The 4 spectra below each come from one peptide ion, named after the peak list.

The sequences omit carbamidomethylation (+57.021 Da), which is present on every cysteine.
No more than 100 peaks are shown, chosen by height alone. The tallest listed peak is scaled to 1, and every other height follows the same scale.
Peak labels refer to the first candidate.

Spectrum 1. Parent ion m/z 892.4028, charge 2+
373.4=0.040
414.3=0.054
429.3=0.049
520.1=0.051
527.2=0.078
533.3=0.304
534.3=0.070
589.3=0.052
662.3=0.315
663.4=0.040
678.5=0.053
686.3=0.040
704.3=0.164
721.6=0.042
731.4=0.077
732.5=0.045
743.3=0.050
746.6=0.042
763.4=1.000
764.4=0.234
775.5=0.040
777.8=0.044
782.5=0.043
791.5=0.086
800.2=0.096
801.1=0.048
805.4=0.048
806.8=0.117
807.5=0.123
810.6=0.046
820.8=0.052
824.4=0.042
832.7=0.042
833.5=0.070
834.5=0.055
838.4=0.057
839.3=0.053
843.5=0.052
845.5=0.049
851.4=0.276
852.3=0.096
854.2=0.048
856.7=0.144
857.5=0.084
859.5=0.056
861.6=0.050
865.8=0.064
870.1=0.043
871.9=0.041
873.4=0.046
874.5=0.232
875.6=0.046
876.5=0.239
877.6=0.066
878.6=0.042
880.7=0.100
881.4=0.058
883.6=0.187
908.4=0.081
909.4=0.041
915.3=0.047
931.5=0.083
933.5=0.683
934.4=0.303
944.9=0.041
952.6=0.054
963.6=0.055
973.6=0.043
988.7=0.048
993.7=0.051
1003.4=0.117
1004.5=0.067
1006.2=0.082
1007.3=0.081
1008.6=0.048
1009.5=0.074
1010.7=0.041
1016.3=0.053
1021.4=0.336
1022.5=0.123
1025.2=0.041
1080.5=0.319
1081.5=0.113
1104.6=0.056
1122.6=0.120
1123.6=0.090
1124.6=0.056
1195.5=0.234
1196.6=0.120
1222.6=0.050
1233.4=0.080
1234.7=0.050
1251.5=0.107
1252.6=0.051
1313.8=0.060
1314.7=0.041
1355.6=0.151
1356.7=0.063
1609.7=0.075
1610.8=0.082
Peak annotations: 373.4 = y3, 533.3 = y4, 662.3 = y5, 763.4 = y6, 876.5 = y7, 933.5 = y8, 1080.5 = y9, 1195.5 = y10, 1355.6 = y11, 800.2 = y13(2+), 429.3 = b4, 589.3 = b5, 704.3 = b6, 851.4 = b7, 908.4 = b8, 1021.4 = b9, 1122.6 = b10, 1251.5 = b11, 1609.7 = b14, 859.5 = y7-NH3, 791.5 = y13-H2O(2+), 686.3 = b6-H2O, 1003.4 = b9-H2O, 1104.6 = b10-H2O, 1233.4 = b11-H2O, 883.6 = precursor-H2O(2+), 534.3 = y4 iso1, 663.4 = y5 iso1, 764.4 = y6 iso1, 852.3 = b7 iso1, 877.6 = y7 iso1, 909.4 = b8 iso1, 934.4 = y8 iso1, 1004.5 = b9-H2O iso1, 1022.5 = b9 iso1, 1081.5 = y9 iso1, 1123.6 = b10 iso1, 1196.6 = y10 iso1, 1252.6 = b11 iso1, 1356.7 = y11 iso1, 1610.8 = b14 iso1
Candidates, best first:
* ALDECDFGLTECVVR | 0.99
Chemical formula: C74H118N20O27S2
Theoretical neutral mass: 1782.7917 Da
Stretches of unproven order: A1-L2, D3-E4

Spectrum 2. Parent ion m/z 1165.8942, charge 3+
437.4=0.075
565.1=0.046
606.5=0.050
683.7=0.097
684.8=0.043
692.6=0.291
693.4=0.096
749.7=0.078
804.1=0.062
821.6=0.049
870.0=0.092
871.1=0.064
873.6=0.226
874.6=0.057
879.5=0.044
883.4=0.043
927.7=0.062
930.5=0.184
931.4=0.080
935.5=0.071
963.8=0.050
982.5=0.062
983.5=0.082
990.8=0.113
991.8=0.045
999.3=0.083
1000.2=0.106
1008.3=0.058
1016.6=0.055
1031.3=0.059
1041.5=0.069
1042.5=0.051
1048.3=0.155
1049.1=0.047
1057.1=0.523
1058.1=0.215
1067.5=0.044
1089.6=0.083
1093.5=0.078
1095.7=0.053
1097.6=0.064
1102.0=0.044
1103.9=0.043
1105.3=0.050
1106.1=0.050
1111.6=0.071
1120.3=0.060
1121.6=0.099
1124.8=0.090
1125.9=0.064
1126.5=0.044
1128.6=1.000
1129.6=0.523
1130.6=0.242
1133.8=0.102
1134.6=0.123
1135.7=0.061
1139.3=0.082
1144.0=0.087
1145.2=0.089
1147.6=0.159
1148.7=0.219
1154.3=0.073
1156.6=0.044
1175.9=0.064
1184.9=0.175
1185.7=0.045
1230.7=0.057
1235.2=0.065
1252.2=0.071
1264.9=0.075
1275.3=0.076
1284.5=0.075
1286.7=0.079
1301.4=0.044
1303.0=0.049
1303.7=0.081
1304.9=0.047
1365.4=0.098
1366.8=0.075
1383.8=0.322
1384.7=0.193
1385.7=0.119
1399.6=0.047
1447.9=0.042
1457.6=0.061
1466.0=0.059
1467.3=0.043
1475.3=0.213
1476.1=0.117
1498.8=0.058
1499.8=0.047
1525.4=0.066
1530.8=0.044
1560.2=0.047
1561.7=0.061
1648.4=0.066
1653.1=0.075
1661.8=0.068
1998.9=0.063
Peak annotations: 873.6 = y7, 930.5 = y8, 1128.6 = y10, 1286.7 = y12, 1383.8 = y13, 692.6 = y13(2+), 1498.8 = y14, 1134.6 = y20(2+), 1016.6 = b9, 935.5 = b16(2+), 1057.1 = b18(2+), 1184.9 = b21(2+), 1111.6 = y10-NH3, 1366.8 = y13-NH3, 983.5 = y18-H2O(2+), 990.8 = b17-H2O(2+) or b17-NH3(2+), 999.3 = b17(2+) or b9-NH3, 874.6 = y7 iso1, 931.4 = y8 iso1, 1129.6 = y10 iso1, 1384.7 = y13 iso1, 1499.8 = y14 iso1
Candidates, best first:
* LATEQSEEQVLHM[Oxidation]EDLQDPGTPTGPPLEYVR | 0.98
Chemical formula: C150H235N39O55S
Theoretical neutral mass: 3494.6511 Da
Stretches of unproven order: L1-Q9, V10-L11, H12-L16, G20-T21, P22-T23, P25-R31

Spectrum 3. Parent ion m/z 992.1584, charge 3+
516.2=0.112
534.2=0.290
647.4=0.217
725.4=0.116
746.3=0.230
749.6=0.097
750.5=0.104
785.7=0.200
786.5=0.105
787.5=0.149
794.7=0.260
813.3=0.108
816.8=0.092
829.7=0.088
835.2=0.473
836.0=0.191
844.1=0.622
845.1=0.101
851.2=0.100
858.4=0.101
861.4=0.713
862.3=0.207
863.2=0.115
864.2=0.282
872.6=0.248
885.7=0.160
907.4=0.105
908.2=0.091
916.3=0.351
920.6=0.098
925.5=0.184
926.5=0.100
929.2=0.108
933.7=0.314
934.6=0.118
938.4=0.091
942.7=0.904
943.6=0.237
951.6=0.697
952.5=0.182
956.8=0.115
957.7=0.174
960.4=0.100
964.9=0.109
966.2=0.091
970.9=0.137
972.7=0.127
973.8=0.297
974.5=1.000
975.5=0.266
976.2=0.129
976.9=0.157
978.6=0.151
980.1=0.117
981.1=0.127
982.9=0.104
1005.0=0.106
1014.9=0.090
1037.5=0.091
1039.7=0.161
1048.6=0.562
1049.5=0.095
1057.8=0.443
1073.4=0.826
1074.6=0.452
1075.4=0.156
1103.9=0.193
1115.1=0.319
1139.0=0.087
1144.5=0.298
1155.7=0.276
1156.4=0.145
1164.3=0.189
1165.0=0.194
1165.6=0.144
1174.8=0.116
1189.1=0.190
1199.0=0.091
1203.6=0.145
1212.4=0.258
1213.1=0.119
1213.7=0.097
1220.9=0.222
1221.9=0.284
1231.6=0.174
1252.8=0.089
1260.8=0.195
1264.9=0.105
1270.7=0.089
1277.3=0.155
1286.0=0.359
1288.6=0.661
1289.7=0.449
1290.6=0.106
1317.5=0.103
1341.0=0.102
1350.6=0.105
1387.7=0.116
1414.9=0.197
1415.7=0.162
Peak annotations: 534.2 = y4, 647.4 = y5, 746.3 = y6, 861.4 = y7, 974.5 = y8, 1073.4 = y9, 1144.5 = y10, 1231.6 = y11, 1288.6 = y12, 1387.7 = y13, 844.1 = b16(2+), 872.6 = b17(2+), 916.3 = b18(2+), 951.6 = b19(2+), 1057.8 = b21(2+), 1115.1 = b22(2+), 1286.0 = b25(2+), 1414.9 = b27(2+), 1048.6 = b21-H2O(2+), 862.3 = y7 iso1, 975.5 = y8 iso1, 1074.6 = y9 iso1, 1289.7 = y12 iso1
Candidates, best first:
* ALHFNTYGGNPLACAVGSAVLDVIEEEK | 0.99
Chemical formula: C131H204N34O43S
Theoretical neutral mass: 2973.4542 Da
Stretches of unproven order: A1-A15

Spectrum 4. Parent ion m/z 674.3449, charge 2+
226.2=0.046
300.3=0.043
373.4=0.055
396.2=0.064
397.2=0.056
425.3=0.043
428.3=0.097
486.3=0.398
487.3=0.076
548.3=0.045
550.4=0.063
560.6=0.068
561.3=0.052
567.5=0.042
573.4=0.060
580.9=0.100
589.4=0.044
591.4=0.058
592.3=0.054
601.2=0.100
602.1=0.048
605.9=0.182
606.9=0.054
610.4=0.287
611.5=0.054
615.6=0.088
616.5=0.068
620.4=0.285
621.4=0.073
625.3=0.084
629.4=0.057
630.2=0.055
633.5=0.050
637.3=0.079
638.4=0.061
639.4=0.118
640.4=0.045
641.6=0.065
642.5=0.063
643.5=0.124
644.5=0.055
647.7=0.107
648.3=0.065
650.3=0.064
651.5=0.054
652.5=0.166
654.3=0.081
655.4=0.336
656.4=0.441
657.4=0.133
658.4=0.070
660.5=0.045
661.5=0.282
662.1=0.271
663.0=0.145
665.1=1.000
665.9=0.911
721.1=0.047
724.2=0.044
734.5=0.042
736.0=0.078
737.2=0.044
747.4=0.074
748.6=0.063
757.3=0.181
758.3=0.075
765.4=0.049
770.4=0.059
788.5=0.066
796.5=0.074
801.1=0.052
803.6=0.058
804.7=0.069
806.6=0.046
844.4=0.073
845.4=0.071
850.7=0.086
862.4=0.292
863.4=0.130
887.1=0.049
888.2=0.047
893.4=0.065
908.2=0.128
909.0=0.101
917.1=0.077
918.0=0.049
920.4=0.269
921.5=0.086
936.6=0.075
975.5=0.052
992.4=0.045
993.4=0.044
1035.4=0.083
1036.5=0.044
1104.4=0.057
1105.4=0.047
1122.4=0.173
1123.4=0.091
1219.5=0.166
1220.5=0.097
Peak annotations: 486.3 = y4, 601.2 = y5, 757.3 = y7, 920.4 = y8, 1035.4 = y9, 1122.4 = y10, 1219.5 = y11, 610.4 = y11(2+), 226.2 = b2, 428.3 = b4, 648.3 = b6, 747.4 = b7, 862.4 = b8, 975.5 = b9, 1104.4 = y10-H2O, 844.4 = b8-H2O, 665.1 = precursor-H2O(2+), 487.3 = y4 iso1, 602.1 = y5 iso1, 758.3 = y7 iso1, 863.4 = b8 iso1, 921.5 = y8 iso1, 1036.5 = y9 iso1, 1123.4 = y10 iso1, 1220.5 = y11 iso1
Candidates, best first:
* KPSDYGVDITPR | 0.90
Chemical formula: C59H94N16O20
Theoretical neutral mass: 1346.6830 Da
Stretches of unproven order: T10-R12

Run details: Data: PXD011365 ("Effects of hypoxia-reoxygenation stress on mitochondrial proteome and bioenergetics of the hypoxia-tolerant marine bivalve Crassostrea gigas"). Origin (species): Magallana gigas. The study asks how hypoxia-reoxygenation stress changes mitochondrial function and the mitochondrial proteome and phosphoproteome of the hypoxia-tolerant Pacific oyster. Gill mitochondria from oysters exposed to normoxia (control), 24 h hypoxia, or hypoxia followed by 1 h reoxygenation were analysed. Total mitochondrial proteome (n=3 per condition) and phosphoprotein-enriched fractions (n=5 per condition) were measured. enzyme=trypsin. The fragment scans are low resolution (about ±0.5 m/z).